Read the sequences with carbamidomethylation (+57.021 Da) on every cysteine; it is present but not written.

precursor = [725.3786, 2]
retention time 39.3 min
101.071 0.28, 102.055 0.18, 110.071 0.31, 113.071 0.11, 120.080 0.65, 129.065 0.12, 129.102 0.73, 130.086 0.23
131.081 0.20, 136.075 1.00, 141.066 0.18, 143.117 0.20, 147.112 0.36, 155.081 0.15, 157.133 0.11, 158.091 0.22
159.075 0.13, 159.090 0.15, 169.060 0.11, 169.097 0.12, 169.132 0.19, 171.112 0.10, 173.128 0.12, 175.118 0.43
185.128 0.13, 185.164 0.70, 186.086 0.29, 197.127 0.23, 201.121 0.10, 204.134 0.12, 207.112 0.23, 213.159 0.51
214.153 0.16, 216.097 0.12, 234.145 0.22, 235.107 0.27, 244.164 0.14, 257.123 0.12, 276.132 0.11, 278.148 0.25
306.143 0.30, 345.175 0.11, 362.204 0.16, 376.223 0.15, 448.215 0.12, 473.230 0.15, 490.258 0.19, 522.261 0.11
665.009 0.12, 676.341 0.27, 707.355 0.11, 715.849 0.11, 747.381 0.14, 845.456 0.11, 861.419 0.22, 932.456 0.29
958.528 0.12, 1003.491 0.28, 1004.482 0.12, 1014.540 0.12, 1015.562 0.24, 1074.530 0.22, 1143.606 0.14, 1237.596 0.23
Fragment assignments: 147.112 [y1], 234.145 [y2], 362.204 [y3], 490.258 [y4], 676.341 [y5], 747.381 [y6], 861.419 [y7], 932.456 [y8], 1003.491 [y9], 1074.530 [y10], 1237.596 [y11], 213.159 [b2], 376.223 [b3], 129.102 [y1-18], 130.086 [y1-17], 345.175 [y3-17], 473.230 [y4-17], 185.164 [a2], 257.123 [internal-AAN], 306.143 [internal-YAA], 101.071 [Q immonium], 136.075 [Y immonium], 159.090 [W immonium]
Candidate sequences:
#1 LVYAAANAWQQSK (prob. 99%)
Modifications: none | Formula: C66H100N18O19 | Precursor mass error: +1.0 ppm | Bonds covered: 11 of 12

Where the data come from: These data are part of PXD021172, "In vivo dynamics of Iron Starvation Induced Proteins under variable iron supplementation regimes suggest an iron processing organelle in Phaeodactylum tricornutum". The sample was sourced from Phaeodactylum tricornutum. Experimental condition: material: cells. Proteins were subjected to digestion with trypsin. The instrument used was Q Exactive Plus.